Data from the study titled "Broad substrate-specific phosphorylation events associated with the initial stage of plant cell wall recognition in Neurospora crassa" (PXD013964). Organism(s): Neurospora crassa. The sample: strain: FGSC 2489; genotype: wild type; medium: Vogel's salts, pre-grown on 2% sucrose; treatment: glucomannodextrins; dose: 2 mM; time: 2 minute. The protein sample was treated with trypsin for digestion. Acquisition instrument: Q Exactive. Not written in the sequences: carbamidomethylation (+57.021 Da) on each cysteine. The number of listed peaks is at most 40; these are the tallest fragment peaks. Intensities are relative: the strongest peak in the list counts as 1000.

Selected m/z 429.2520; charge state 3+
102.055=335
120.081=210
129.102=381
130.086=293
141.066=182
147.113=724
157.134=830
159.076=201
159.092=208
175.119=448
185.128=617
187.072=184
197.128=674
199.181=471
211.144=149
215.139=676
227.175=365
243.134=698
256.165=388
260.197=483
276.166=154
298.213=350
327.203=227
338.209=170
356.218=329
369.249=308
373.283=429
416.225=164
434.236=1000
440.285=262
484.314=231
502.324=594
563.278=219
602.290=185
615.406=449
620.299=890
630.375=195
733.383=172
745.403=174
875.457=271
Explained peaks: 175.119 (y1), 276.166 (y2), 434.236 (y4), 563.278 (y5), 620.299 (y6), 733.383 (y7), 875.457 (y9), 185.128 (b2), 298.213 (b3), 416.225 (y4-H2O), 602.290 (y6-H2O), 157.134 (a2), 256.165 (internal-LAA), 369.249 (internal-ILAA), 102.055 (Imm-E)
Shortlist:
- ALILAALGEGTTR	0.99
Chemical formula: C56H100N16O18 | Theoretical neutral mass: 1284.7402 Da | Matched intensity: 41% | Species: Neurospora crassa | Residues the ladder does not order: A1-L2, G10-T11